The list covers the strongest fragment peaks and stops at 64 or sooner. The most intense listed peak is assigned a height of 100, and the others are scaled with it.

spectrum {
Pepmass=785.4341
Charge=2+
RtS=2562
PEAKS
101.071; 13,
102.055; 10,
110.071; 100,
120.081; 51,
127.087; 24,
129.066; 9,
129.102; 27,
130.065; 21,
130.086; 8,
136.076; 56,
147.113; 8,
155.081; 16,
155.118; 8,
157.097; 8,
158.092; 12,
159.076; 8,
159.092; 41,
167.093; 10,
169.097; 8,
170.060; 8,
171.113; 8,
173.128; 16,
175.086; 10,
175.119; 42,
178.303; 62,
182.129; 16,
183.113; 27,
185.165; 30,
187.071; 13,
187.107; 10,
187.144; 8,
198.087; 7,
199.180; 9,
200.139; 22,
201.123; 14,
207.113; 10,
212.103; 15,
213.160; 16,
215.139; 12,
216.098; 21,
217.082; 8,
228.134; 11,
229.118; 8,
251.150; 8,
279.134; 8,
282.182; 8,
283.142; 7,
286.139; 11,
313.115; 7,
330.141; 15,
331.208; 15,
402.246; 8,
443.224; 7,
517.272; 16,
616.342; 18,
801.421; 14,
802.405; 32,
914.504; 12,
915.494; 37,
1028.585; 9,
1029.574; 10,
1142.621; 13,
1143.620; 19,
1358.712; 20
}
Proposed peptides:
* VLSQNIIGQ[Deamidated]VGEVGR (likely)
* VLSQN[Deamidated]IIGQVGEVGR (unlikely)
Protein's organism: Scylla paramamosain; Precursor neutral mass: 1568.854 Da
Peak assignments (top candidate): 101.071 is imm. Q | 102.055 is imm. E | 158.092 is y1-NH3 | 175.119 is y1 | 185.165 is a2 | 213.160 is b2 | 282.182 is b3-H2O | 286.139 is int(GQ[Deamidated]V) | 330.141 is int(SQN) | 331.208 is y3 | 443.224 is y4-NH3 | 517.272 is y5 | 616.342 is y6 | 802.405 is y8 | 915.494 is y9 | 1142.621 is y11

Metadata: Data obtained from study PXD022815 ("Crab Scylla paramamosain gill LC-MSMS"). Organism: Scylla paramamosain. The digest was prepared with trypsin. Acquisition details: instrument Orbitrap Fusion Lumos, fragmentation HCD.